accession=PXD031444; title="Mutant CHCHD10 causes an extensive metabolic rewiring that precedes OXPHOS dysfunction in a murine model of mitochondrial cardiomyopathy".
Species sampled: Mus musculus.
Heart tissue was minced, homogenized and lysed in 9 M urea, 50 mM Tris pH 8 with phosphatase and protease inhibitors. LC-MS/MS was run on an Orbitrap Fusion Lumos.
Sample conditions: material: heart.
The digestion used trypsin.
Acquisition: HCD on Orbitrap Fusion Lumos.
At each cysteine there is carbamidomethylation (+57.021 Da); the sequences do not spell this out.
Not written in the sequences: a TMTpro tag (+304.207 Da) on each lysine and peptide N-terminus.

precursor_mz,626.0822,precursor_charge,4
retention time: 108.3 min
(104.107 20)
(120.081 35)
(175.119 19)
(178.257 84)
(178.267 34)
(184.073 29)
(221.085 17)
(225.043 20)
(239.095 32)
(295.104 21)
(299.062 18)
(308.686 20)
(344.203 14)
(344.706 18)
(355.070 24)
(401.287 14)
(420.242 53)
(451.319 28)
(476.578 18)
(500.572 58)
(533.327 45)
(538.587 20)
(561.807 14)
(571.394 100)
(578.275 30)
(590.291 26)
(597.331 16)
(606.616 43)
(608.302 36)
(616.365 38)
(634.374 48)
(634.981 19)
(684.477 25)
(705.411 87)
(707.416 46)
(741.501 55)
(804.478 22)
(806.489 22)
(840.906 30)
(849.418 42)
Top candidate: DLTAVSNNAGVDNFGLGLLLR, carrying a calcium ion in place of two protons (+37.947 Da) at an undetermined site (90%)
Organism: Mus musculus
Peaks accounted for:
120.081  F immonium
175.119  y1
401.287  y3
420.242  b1
533.327  b2
571.394  y5
616.365  b3-H2O
634.374  b3
684.477  y6
705.411  b4
741.501  y7
804.478  b5
840.906  y16-NH3^2+
849.418  y16^2+